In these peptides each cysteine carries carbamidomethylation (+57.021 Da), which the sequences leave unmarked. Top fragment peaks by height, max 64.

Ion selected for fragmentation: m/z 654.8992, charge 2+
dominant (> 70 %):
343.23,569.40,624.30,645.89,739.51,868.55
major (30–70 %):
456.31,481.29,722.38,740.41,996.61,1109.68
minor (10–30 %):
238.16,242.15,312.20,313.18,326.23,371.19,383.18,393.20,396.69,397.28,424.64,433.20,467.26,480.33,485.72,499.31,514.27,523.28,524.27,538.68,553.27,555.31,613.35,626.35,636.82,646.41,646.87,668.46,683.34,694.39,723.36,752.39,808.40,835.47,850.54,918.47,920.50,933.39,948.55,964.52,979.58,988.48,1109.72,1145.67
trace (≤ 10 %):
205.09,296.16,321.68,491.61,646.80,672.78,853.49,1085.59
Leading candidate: QALQEAVILPVK
Match confidence: confident, 99%
Modified residues: none; Molecular formula: C60H105N15O17; Error: +2.0 ppm; Intensity explained: 59%; Bond coverage: 8 of 11; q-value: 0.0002; Order not fixed by the main ion series: Q1-A2, P10-K12
Peak annotations:
242.15,internal LQ
296.16,b3-NH3
313.18,b3
326.23,y6-NH3^2+
343.23,y3
371.19,internal LQE
456.31,y4
553.27,b5-NH3
569.40,y5
624.30,b6-NH3
645.89,parent-H2O^2+
668.46,y6
722.38,b7-H2O
723.36,b7-NH3
739.51,y7
835.47,b8-H2O
850.54,y8-H2O
853.49,b8
868.55,y8
948.55,b9-H2O
979.58,y9-NH3
996.61,y9
1109.68,y10
1145.67,b11-NH3

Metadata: The sample was sourced from Nicotiana benthamiana. Recorded for this sample: material: leaf; treatment: TurboID-EYFP-p14 (bait); extract: streptavidin enrichment of biotinylated proteins; dose: 200 µM biotin; time: 40 h post-infiltration plus 6 h biotin; method: timsTOF Pro 2, DDA. The protease here was trypsin.